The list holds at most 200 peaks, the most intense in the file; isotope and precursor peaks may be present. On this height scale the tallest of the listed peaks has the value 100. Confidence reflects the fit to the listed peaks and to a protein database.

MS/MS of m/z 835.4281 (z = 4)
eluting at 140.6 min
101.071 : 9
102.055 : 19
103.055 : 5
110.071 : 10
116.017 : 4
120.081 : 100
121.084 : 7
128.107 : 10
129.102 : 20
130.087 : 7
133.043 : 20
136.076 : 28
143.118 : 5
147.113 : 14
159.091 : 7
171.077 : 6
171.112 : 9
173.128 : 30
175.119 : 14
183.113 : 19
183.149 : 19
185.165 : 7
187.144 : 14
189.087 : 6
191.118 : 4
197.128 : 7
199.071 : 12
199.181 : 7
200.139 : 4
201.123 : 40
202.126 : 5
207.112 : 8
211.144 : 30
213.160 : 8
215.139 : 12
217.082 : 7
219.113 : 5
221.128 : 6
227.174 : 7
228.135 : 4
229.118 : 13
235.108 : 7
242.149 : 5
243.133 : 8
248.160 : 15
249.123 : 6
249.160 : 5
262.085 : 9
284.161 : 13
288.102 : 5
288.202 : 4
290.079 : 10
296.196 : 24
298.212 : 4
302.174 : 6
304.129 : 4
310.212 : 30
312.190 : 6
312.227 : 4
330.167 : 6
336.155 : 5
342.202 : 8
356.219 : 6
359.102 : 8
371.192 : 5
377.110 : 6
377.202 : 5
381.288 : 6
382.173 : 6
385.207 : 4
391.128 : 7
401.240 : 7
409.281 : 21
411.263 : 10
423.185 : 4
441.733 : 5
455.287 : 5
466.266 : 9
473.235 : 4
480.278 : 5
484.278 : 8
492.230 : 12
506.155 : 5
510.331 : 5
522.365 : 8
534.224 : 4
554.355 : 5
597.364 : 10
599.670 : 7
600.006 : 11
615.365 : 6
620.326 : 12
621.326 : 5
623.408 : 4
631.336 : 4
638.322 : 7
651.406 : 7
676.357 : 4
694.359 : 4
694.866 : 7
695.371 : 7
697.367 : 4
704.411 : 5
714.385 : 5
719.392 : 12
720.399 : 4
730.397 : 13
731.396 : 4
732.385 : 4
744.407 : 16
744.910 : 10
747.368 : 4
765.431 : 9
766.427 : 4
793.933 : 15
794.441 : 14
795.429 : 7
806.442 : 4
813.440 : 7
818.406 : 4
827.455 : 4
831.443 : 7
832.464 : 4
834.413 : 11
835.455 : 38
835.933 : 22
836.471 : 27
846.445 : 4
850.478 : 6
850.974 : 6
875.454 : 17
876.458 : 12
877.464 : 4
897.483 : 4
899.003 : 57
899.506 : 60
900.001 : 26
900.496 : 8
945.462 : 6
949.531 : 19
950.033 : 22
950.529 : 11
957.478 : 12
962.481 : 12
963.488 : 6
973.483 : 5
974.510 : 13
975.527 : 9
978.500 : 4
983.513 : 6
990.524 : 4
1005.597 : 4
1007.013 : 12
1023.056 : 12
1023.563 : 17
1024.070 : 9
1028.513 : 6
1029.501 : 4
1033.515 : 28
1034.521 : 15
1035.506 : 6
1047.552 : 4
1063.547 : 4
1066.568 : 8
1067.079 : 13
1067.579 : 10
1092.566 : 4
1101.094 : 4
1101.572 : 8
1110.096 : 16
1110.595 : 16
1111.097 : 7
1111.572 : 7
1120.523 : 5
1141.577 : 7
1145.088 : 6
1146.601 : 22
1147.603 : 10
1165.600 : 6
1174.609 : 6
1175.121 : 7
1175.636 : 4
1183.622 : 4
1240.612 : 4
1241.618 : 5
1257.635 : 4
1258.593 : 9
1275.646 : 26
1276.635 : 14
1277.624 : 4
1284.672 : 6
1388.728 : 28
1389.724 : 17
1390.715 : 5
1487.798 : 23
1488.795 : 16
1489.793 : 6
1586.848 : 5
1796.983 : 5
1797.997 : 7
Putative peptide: VTLSTLDTC[Carbamidomethyl]ESSFTPLVVIELAQDVKDETK (99%)
Modified residues: carbamidomethylation on C9; Formula: C145H240N34O53S; Share of listed intensity explained: 70%; Measured neutral mass: 3337.683 Da
Peak assignments:
m/z 120.08: immonium F
m/z 899.51: y16^2 isotope
m/z 899.00: y16^2
m/z 201.12: b2
m/z 310.21: PLV internal
m/z 173.13: a2
m/z 211.14: PL internal
m/z 1033.52: y9
m/z 1388.73: y12
m/z 1275.65: y11
m/z 900.00: y16^2 2nd isotope
m/z 296.20: b3-H2O
m/z 1487.80: y13
m/z 950.03: y17^2 isotope
m/z 1146.60: y10
m/z 409.28: PLVV internal
m/z 129.10: y1-H2O
m/z 133.04: immonium C(cam)
m/z 949.53: y17^2
m/z 183.11: b2-H2O
m/z 183.15: PL-CO internal
m/z 102.06: immonium E
m/z 1023.56: y18^2 isotope
m/z 1389.72: y12 isotope
m/z 1110.10: y20^2
m/z 1488.80: y13 isotope
m/z 744.41: y13^2
m/z 1110.60: y20^2 isotope
m/z 248.16: y2
m/z 793.93: y14^2
m/z 1034.52: y9 isotope
m/z 147.11: y1
m/z 794.44: y14^2 isotope
m/z 187.14: TL-CO internal
m/z 730.40: b7
m/z 229.12: LD internal
m/z 962.48: y8
m/z 1023.06: y18^2
m/z 215.14: TL internal
m/z 719.39: y6
m/z 620.33: y5
m/z 492.23: y4
m/z 199.07: DT-H2O internal
m/z 950.53: y17^2 2nd isotope
m/z 600.01: y16^3 isotope
m/z 1147.60: y10 isotope
m/z 411.26: TPLV internal
m/z 597.36: b6-H2O
m/z 290.08: C[Carbamidomethyl]E internal
m/z 744.91: y13^2 isotope
m/z 1024.07: y18^2 2nd isotope
m/z 101.07: immonium Q
m/z 262.09: TC[Carbamidomethyl] internal
m/z 342.20: VIE internal
m/z 243.13: IE internal
m/z 484.28: b5-H2O
m/z 207.11: SF-CO internal
m/z 522.37: PLVVI internal
m/z 213.16: LV internal
m/z 900.50: y16^2 3rd isotope
m/z 359.10: DTC[Carbamidomethyl]-H2O internal
m/z 1066.57: y19^2
m/z 1101.57: y20-NH3^2
m/z 599.67: y16^3
m/z 1175.12: y21^2 isotope
m/z 185.17: LV-CO internal
m/z 217.08: DT internal
m/z 831.44: b8
m/z 1798.00: y16 isotope
m/z 694.87: y12^2
m/z 1111.10: y20^2 2nd isotope
m/z 638.32: y11^2
m/z 401.24: b4
m/z 197.13: TL-H2O internal
m/z 695.37: y12^2 isotope
m/z 235.11: SF internal
m/z 651.41: PLVVIE internal
m/z 813.44: b8-H2O
m/z 130.09: y1-NH3
m/z 391.13: TC[Carbamidomethyl]E internal
m/z 121.08: immonium F isotope
m/z 377.11: DTC[Carbamidomethyl] internal
m/z 945.46: y8-NH3
m/z 850.48: y15^2
m/z 850.97: y15^2 isotope
m/z 189.09: ST internal
m/z 963.49: y8 isotope
m/z 221.13: FT-CO internal
m/z 330.17: TLD internal
m/z 171.08: ST-H2O internal
m/z 615.37: b6
m/z 249.12: FT internal
m/z 1165.60: y21-H2O^2
m/z 312.19: TPL internal
m/z 356.22: IEL internal
m/z 1174.61: y21^2
m/z 1489.79: y13 2nd isotope
m/z 202.13: b2 isotope
m/z 1586.85: y14
m/z 377.20: y3
m/z 455.29: VIEL internal
m/z 506.16: DTC[Carbamidomethyl]E internal
m/z 1796.98: y16
m/z 1120.52: b10
m/z 336.16: SFT internal
m/z 621.33: y5 isotope
m/z 1101.09: y20-H2O^2
m/z 731.40: b7 isotope
m/z 473.24: y8-NH3^2
m/z 423.19: SSFT internal
m/z 720.40: y6 isotope
m/z 312.23: LVV internal
m/z 1257.64: y11-H2O

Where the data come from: Derived from Mus musculus. The sample was digested using trypsin.